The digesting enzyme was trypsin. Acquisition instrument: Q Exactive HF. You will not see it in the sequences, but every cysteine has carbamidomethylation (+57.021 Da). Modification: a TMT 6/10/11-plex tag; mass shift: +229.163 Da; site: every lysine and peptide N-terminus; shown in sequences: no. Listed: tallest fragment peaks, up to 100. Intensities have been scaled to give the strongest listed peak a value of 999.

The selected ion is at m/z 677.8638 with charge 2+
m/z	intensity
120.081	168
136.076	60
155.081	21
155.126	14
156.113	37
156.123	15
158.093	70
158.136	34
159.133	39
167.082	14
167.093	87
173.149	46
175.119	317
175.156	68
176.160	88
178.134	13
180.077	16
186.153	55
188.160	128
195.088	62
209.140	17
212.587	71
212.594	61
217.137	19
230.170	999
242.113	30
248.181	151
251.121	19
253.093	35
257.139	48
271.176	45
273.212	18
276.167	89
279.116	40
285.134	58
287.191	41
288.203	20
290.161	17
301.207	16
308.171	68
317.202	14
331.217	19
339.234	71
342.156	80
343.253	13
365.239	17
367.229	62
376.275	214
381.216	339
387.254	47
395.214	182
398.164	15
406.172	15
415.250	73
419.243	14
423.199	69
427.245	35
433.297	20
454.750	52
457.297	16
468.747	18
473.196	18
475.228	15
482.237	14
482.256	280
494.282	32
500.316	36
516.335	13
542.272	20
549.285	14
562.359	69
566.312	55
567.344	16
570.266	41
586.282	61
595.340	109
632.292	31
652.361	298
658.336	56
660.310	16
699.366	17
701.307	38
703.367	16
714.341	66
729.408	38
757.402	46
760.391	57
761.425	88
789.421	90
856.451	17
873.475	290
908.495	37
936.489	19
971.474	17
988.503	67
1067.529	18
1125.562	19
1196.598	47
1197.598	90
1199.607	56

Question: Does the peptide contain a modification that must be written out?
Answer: No, none.

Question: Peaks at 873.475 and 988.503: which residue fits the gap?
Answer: Delta = 115.028; match: aspartate (D) (residue mass 115.027).

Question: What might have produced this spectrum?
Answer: HDLGHFMLR (very strong)

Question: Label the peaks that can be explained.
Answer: Imm-F (120.08); y(1)-17 (158.09); y(1) (175.12); tag ion (230.17); y(2)-17 (271.18); y(2) (288.20); LGH internal (308.17); a(1) (339.23); GHF internal (342.16); b(1) (367.23); b(5)(2+) (395.21); y(3) (419.24); DLGH internal (423.20); b(6)(2+) (468.75); GHFM internal (473.20); b(2) (482.26); y(4)-17 (549.29); y(4) (566.31); a(3) (567.34); b(3) (595.34); b(4) (652.36); y(5) (703.37); y(6) (760.39); a(5) (761.43); b(5) (789.42); y(7)-17 (856.45); y(7) (873.48); a(6) (908.50); b(6) (936.49); y(8)-17 (971.47); y(8) (988.50); b(7) (1067.53)

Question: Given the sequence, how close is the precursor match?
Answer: That is an error of -3.6 ppm, since the calculated m/z is 677.8662.